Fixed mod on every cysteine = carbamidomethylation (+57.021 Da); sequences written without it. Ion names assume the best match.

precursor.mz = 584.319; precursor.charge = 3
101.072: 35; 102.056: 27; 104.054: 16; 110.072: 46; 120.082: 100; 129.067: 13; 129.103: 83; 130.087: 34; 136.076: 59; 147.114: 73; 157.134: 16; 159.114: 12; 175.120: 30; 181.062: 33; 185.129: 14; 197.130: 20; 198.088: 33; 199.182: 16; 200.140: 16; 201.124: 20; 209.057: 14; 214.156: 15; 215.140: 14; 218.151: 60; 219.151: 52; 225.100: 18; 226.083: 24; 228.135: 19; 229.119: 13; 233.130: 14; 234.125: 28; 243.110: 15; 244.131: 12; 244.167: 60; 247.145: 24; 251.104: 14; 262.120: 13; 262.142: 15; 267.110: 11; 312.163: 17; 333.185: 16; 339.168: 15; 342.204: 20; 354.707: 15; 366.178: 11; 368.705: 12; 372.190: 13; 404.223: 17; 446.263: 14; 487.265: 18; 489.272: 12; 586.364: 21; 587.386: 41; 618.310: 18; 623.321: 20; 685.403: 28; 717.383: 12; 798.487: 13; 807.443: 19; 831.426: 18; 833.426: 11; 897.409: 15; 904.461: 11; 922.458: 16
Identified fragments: y1 +K at 147.11, y2 +D at 262.14, y4 +NI at 489.27, y5 +E at 618.31, y6 +V at 717.38, y7 +N at 831.43, b5 at 623.32, b5++ at 312.16, b6++ +I at 368.71, b7 +A at 807.44, b7++ at 404.22, y1-H2O at 129.10, y1-NH3 at 130.09, y2-H2O at 244.13, int. IDH at 366.18, E immonium at 102.06, H immonium at 110.07
Sequences that fit:
1. KIDHEIALNVENIDK: very strong
Calculated monoisotopic mass: 1749.9261 Da | Bonds covered: 9 of 14 | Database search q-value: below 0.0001 | Protein match: Nuclear control of ATPase protein 2 (CAALFM_C303510CA, A0A1D8PJP3) | Residues: 306-320 | Measured neutral mass: 1749.935 Da

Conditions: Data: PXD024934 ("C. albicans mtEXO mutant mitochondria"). This sample is of Candida albicans origin. Sample conditions: material: isolated mitochondria; extract: FASP trypsin digest. The protein sample was treated with trypsin for digestion. The spectra come from LTQ Orbitrap Elite, and fragmentation was by HCD.